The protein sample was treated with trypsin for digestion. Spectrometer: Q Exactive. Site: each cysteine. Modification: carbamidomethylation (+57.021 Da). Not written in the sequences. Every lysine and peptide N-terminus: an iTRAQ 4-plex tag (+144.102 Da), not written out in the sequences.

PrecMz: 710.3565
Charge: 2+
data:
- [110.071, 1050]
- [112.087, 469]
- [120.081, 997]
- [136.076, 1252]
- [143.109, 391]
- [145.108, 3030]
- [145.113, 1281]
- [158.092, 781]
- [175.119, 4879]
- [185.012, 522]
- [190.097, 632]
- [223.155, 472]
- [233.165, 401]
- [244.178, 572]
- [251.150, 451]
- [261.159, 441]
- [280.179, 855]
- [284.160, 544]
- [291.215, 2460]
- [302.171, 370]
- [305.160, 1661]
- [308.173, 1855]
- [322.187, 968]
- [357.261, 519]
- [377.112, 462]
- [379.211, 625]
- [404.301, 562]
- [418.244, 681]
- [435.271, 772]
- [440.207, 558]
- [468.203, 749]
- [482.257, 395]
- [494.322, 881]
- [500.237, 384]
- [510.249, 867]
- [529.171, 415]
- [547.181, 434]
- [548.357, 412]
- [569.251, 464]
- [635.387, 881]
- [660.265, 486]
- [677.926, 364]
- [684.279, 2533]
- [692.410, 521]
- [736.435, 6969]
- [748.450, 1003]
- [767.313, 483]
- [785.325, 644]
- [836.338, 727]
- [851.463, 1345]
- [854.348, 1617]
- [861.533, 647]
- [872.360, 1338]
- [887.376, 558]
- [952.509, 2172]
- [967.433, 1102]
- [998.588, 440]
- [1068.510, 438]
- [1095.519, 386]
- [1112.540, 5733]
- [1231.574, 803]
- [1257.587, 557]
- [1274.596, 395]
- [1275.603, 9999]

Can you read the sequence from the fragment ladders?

For the precursor at m/z 710.3565 in charge state 2+, the neutral mass is 1418.698 Da.

For the y series, read from the C-terminus and start from water plus a proton (19.018):
y1 175.119: +156.101 = R
y2 322.187: +147.068 = F
y3 435.271: +113.084 = L/I
y4 548.357: +113.086 = L/I
y5 635.387: +87.030 = S
y6 736.435: +101.048 = T
y7 851.463: +115.028 = D
y8 952.509: +101.046 = T
y9 1112.540: +160.031 = C(+57.02)
Last y -> MH+ (whole peptide): 307.17 = Y with the terminal +144.10

b series read N-terminus first; origin at a proton (1.007):
b1 308.173: +307.166 = Y with the terminal +144.10
b2 468.203: +160.030 = C(+57.02)
b3 569.251: +101.048 = T
b4 684.279: +115.028 = D
b5 785.325: +101.046 = T
b6 872.360: +87.035 = S

Peptide matched to the spectrum: YCTDTSIIFR, computed mass 1418.699 Da. The ladders do not distinguish L from I.

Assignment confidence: 99%
Annotation: 112.087 is immonium R-NH3, 120.081 is immonium F, 136.076 is immonium Y, 145.108 is whole tag, 158.092 is y1-NH3, 175.119 is y1, 233.165 is int IF-CO, 261.159 is int IF, 280.179 is a1, 284.160 is int TSI-H2O, 302.171 is int TSI, 305.160 is y2-NH3, 308.173 is b1, 322.187 is y2, 377.112 is int CTD, 418.244 is y3-NH3, 435.271 is y3, 440.207 is a2, 468.203 is b2, 548.357 is y4, 569.251 is b3, 635.387 is y5, 684.279 is b4, 736.435 is y6, 767.313 is b5-H2O, 785.325 is b5, 851.463 is y7, 854.348 is b6-H2O, 872.360 is b6, 952.509 is y8, 967.433 is b7-H2O, 1095.519 is y9-NH3, 1112.540 is y9